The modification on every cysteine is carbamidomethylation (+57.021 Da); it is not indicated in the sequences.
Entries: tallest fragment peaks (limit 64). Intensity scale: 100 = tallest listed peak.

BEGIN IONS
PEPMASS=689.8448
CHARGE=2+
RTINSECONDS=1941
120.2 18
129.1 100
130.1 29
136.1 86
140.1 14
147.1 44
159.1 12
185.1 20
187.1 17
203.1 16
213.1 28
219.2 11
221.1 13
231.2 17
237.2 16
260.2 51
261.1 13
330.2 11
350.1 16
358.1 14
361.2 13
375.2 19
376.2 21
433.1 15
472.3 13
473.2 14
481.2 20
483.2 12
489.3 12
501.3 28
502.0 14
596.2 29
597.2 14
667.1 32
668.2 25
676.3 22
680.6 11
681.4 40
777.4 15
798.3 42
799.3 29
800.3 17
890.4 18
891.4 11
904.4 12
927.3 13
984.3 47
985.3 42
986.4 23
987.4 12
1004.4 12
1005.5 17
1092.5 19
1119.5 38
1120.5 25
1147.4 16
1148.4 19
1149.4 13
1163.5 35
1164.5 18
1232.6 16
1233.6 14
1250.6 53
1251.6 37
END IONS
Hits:
1. KSASDLTWDN[Deamidated]LK (prob. 99%)
Mods: deamidation on N10 | Calculated mass: 1377.6776 Da | Share of listed intensity explained: 41% | Source protein: Serotransferrin (TF, P02787) | Residues: 453-464
Assigned peaks: y(1)-H2O 129.1, y(1) 147.1, Imm-W 159.1, y(2) 260.2, y(3) 375.2, b(5)-NH3 or y(4)-H2O 472.3, y(4)-NH3 473.2, b(5) 489.3, y(5) 676.3, y(6) 777.4, y(7) 890.4, y(7) isotope 891.4, b(9) 1004.4, y(8) 1005.5, y(9) 1092.5, b(10) 1119.5, b(10) isotope 1120.5, y(10) 1163.5, y(10) isotope 1164.5, b(11) 1232.6, b(11) isotope 1233.6, y(11) 1250.6, y(11) isotope 1251.6

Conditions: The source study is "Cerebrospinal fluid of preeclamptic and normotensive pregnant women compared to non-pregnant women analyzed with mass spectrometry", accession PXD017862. The biological source of the sample is Homo sapiens. Conditions of this sample: material: cerebrospinal fluid; clinical group: non-pregnant. Protein cleavage by trypsin. Acquisition: HCD on Orbitrap Fusion Lumos. Fragments were measured at unit resolution, so match them within 0.5 m/z.